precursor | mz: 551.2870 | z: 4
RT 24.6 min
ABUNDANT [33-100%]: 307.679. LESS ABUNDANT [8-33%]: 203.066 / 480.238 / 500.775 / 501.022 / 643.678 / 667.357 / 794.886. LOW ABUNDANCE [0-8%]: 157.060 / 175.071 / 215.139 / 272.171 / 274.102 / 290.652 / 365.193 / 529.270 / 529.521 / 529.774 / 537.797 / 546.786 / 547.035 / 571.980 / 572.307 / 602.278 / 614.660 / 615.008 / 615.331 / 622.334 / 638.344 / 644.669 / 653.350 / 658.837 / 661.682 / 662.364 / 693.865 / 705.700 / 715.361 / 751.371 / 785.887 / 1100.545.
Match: SDASKKRLIEDTEDWRPR
Confidence in the match: confident
Modified residues: none
Bond coverage: 11 of 17
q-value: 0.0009
Taxon: Homo sapiens
Neutral mass: 2201.119 Da
Order taken from the database: E10-D11, T12-E13, W15-R16, P17-R18
Matched peaks: y(4)++ = 307.679, y(16)+++ = 667.357, b(14)++ = 794.886, y(15)+++ = 643.678, b(2) = 203.066, y(16)++++ = 500.775, y(7)++ = 480.238, y(16)++++ 13C = 501.022, y(14)+++ = 614.660, y(17)+++ = 705.700, precursor-NH3++++ = 547.035, a(2) = 175.071, b(11)++ = 622.334, precursor-H2O++++ = 546.786, y(2) = 272.171, y(5)++ = 365.193, b(14)-H2O++ = 785.887, y(9)++ = 602.278, y(11)++ = 715.361, b(3) = 274.102, y(12)+++ = 529.270

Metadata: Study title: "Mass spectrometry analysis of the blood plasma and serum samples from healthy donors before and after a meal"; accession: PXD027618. The biological source of the sample is Homo sapiens. Conditions of this sample: material: blood serum; clinical group: healthy; extract: endogenous peptides (below 10 kDa ultrafiltrate, C18 desalted). These peptides were analyzed without prior protease digestion. MS instrument: Q Exactive HF.